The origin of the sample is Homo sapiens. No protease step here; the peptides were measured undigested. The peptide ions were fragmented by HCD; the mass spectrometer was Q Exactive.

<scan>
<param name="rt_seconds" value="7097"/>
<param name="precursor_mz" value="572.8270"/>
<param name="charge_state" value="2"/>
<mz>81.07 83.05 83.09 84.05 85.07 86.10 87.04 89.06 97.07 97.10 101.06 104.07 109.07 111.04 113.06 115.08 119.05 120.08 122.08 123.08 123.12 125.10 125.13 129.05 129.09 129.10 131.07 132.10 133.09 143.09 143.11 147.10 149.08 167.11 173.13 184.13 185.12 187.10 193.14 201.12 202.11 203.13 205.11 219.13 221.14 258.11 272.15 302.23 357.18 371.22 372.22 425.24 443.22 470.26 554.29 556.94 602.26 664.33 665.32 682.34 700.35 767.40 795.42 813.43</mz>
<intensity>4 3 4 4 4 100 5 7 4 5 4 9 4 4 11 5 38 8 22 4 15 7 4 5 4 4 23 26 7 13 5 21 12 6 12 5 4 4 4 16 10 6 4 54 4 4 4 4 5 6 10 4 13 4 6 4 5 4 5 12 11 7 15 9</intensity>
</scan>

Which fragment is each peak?
m/z 132.10: y1
m/z 219.13: y2
m/z 258.11: b2
m/z 357.18: b3
m/z 470.26: b4
m/z 700.35: b6
m/z 813.43: b7
m/z 201.12: y2-18
m/z 682.34: b6-18
m/z 795.42: b7-18
m/z 84.05: imm(E-18)
m/z 86.10: imm(L/I)

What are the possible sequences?
#1 QEVIETLLSL 99%